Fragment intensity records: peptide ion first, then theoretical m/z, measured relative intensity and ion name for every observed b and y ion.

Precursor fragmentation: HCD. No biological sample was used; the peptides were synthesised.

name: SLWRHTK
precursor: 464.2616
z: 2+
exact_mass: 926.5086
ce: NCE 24
ms2:
- [147.11, 999, "y1"]
- [201.12, 675, "b2"]
- [248.16, 304, "y2"]
- [364.20, 277, "y5 2+"]
- [391.21, 234, "b6 2+"]
- [543.30, 198, "b4"]
- [680.36, 431, "b5"]
- [727.40, 449, "y5"]
- [781.41, 182, "b6"]

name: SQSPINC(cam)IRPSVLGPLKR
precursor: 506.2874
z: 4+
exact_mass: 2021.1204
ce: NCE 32
ms2:
- [175.12, 106, "y1"]
- [216.10, 392, "b2"]
- [257.18, 87, "y4 2+"]
- [285.69, 68, "y5 2+"]
- [303.13, 85, "b3"]
- [303.21, 20, "y2"]
- [342.23, 61, "y6 2+"]
- [416.30, 30, "y3"]
- [483.81, 19, "y9 2+"]
- [503.96, 36, "y13 3+"]
- [513.35, 84, "y4"]
- [541.66, 56, "y14 3+"]
- [561.86, 56, "y10 2+"]
- [570.37, 200, "y5"]
- [574.01, 599, "y15 3+"]
- [603.02, 280, "y16 3+"]
- [618.40, 104, "y11 2+"]
- [670.34, 14, "b12 2+"]
- [683.46, 61, "y6"]
- [698.42, 226, "y12 2+"]
- [755.44, 999, "y13 2+"]
- [811.98, 379, "y14 2+"]
- [860.51, 26, "y15 2+"]
- [869.56, 17, "y8"]
- [966.61, 53, "y9"]

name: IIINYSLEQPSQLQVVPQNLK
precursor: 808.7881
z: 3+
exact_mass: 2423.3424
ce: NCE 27
ms2:
- [147.11, 82, "y1"]
- [227.18, 279, "b2"]
- [260.20, 52, "y2"]
- [300.18, 39, "y5 2+"]
- [340.26, 66, "b3"]
- [374.24, 30, "y3"]
- [454.30, 29, "b4"]
- [599.35, 999, "y5"]
- [617.37, 108, "b5"]
- [675.89, 266, "y12 2+"]
- [698.42, 405, "y6"]
- [797.49, 315, "y7"]
- [817.48, 43, "b7"]
- [925.55, 244, "y8"]
- [946.52, 112, "b8"]
- [1038.63, 137, "y9"]
- [1074.58, 230, "b9"]
- [1166.69, 49, "y10"]
- [1350.77, 69, "y12"]

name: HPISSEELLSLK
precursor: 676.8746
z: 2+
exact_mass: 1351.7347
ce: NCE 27
ms2:
- [147.11, 235, "y1"]
- [235.12, 491, "b2"]
- [260.20, 134, "y2"]
- [347.23, 59, "y3"]
- [573.40, 63, "y5"]
- [608.35, 999, "y11 2+"]
- [893.44, 82, "b8"]
- [1005.55, 353, "y9"]
- [1006.52, 210, "b9"]
- [1093.55, 133, "b10"]
- [1118.63, 515, "y10"]
- [1215.68, 475, "y11"]

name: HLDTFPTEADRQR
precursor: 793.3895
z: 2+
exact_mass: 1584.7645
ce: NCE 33
ms2:
- [175.12, 408, "y1"]
- [251.15, 825, "b2"]
- [459.28, 441, "y3"]
- [610.80, 999, "y10 2+"]
- [614.29, 364, "b5"]
- [706.33, 226, "b12 2+"]
- [724.86, 221, "y12 2+"]
- [972.49, 255, "y8"]
- [1283.60, 254, "b11"]

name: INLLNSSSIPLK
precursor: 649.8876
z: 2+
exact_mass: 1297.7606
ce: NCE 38
ms2:
- [147.11, 248, "y1"]
- [228.13, 999, "b2"]
- [260.20, 103, "y2"]
- [341.22, 290, "b3"]
- [357.25, 985, "y3"]
- [470.33, 58, "y4"]
- [557.37, 21, "y5"]
- [644.40, 52, "y6"]
- [731.43, 73, "y7"]
- [829.44, 13, "b8"]
- [845.47, 148, "y8"]
- [958.56, 84, "y9"]
- [1071.64, 35, "y10"]
- [1185.68, 13, "y11"]

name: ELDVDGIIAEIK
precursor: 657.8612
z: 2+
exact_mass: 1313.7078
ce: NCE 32
ms2:
- [147.11, 146, "y1"]
- [243.13, 339, "b2"]
- [260.20, 293, "y2"]
- [358.16, 296, "b3"]
- [372.24, 19, "y7 2+"]
- [389.24, 153, "y3"]
- [457.23, 20, "b4"]
- [460.28, 477, "y4"]
- [572.26, 9, "b5"]
- [573.36, 521, "y5"]
- [629.28, 24, "b6"]
- [686.44, 91, "y6"]
- [742.36, 16, "b7"]
- [743.47, 575, "y7"]
- [855.45, 4, "b8"]
- [858.49, 999, "y8"]
- [926.48, 12, "b9"]
- [957.56, 233, "y9"]
- [1072.59, 481, "y10"]
- [1185.67, 10, "y11"]

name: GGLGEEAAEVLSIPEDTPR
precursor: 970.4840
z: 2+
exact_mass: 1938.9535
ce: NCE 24
ms2:
- [175.12, 5, "y1"]
- [228.13, 5, "b3"]
- [272.17, 30, "y2"]
- [285.16, 5, "b4"]
- [373.22, 50, "y3"]
- [414.20, 18, "b5"]
- [488.25, 25, "y4"]
- [543.24, 30, "b6"]
- [614.28, 59, "b7"]
- [617.29, 16, "y5"]
- [685.32, 77, "b8"]
- [714.34, 999, "y6"]
- [814.36, 113, "b9"]
- [827.43, 171, "y7"]
- [828.41, 28, "y15 2+"]
- [856.92, 4, "y16 2+"]
- [913.43, 209, "b10"]
- [914.46, 435, "y8"]
- [1026.51, 195, "b11"]
- [1027.54, 364, "y9"]
- [1113.54, 95, "b12"]
- [1126.61, 171, "y10"]
- [1226.63, 87, "b13"]
- [1255.65, 151, "y11"]
- [1326.69, 136, "y12"]
- [1397.73, 87, "y13"]
- [1526.77, 36, "y14"]

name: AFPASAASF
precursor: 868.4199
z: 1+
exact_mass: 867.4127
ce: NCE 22
ms2:
- [219.11, 10, "b2"]
- [253.12, 10, "y2"]
- [316.17, 39, "b3"]
- [387.20, 45, "b4"]
- [395.19, 8, "y4"]
- [474.23, 82, "b5"]
- [482.22, 64, "y5"]
- [545.27, 213, "b6"]
- [553.26, 13, "y6"]
- [616.31, 529, "b7"]
- [650.31, 999, "y7"]
- [703.34, 317, "b8"]
- [797.38, 14, "y8"]